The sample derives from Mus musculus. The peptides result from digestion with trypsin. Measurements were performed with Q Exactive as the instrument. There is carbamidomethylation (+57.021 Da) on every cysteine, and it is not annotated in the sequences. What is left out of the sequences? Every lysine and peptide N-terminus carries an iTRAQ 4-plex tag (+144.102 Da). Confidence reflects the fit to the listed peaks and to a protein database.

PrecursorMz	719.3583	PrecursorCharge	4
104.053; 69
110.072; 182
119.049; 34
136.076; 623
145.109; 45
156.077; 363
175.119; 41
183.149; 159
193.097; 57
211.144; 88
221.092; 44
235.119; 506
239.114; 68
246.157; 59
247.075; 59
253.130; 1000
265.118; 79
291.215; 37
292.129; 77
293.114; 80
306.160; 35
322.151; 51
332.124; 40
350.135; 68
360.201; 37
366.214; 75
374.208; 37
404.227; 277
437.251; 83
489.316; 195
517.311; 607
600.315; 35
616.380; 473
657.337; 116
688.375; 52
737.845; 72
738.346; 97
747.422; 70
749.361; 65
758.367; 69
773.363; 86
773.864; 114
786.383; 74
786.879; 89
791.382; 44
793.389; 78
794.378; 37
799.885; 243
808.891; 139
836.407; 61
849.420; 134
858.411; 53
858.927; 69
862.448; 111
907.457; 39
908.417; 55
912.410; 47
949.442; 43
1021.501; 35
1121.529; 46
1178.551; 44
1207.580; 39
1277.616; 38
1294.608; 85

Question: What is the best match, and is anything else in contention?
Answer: TTGIVMDSGDGVTHTVPIYEGYALPH
P(correct): 99%

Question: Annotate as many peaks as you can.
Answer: 104.053 is immonium M, 110.072 is immonium H, 136.076 is immonium Y, 145.109 is tag ion, 156.077 is y1+, 183.149 is internal-PI-CO, 193.097 is internal-GY-CO, 211.144 is internal-PI, 221.092 is internal-GY, 235.119 is y2-H2O+, 239.114 is internal-TH, 246.157 is b1+, 247.075 is internal-MD, 253.130 is y2+, 265.118 is internal-YE-CO, 292.129 is internal-GYA, 293.114 is internal-YE, 332.124 is internal-YEG-H2O, 350.135 is internal-YEG, 366.214 is y3+, 374.208 is internal-PIY, 404.227 is b3+, 437.251 is y4+, 489.316 is a4+, 517.311 is b4+, 600.315 is y5+, 616.380 is b5+, 657.337 is y6+, 747.422 is b6+, 749.361 is b14-H2O++, 758.367 is b14++, 786.383 is y7+, 799.885 is b15-H2O++, 808.891 is b15++, 849.420 is b16-H2O++, 862.448 is b7+, 949.442 is y8+, 1121.529 is b10+, 1178.551 is b11+, 1277.616 is b12+

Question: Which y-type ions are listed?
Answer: y1, y2, y3, y4, y5, y6, y7 and y8.